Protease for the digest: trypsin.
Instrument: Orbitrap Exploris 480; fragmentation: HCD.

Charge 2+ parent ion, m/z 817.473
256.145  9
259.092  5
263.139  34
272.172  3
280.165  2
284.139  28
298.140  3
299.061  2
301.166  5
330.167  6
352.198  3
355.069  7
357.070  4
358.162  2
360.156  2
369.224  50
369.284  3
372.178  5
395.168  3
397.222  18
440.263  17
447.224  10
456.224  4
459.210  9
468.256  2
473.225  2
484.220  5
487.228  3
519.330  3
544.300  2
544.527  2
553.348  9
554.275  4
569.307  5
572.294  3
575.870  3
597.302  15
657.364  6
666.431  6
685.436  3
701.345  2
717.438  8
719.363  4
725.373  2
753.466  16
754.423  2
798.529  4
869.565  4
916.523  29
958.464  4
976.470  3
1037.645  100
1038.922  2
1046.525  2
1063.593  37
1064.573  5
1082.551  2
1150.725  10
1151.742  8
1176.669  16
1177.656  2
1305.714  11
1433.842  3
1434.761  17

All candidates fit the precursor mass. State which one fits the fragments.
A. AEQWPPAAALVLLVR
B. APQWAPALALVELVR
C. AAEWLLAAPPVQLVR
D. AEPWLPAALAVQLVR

D. Matching b and y ions: 2 for A, 1 for B, 0 for C and 12 for D.

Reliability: near certain
Ions assigned: y10 (1037.645), internal-PWL (397.222), b5 (597.302), y11 (1150.725), y13++ (717.438), b4 (484.220), a5 (569.307), y7 (798.529), a4 (456.224), y8 (869.565), y6 (685.436), y10++ (519.330), b3 (298.140), y13 (1433.842), y11++ (575.870)
Apparently also in the isolation window: TVEELFYSLLAPPR, charge 2, m/z 817.94; its peaks: y2 (272.172), b3 (330.167), y3 (369.224), y4 (440.263), b4 (459.210), y5 (553.348), b5 (572.294), y6 (666.431), b6 (719.363), y7 (753.466), y8 (916.523), y9 (1063.593), y11 (1305.714), y12 (1434.761)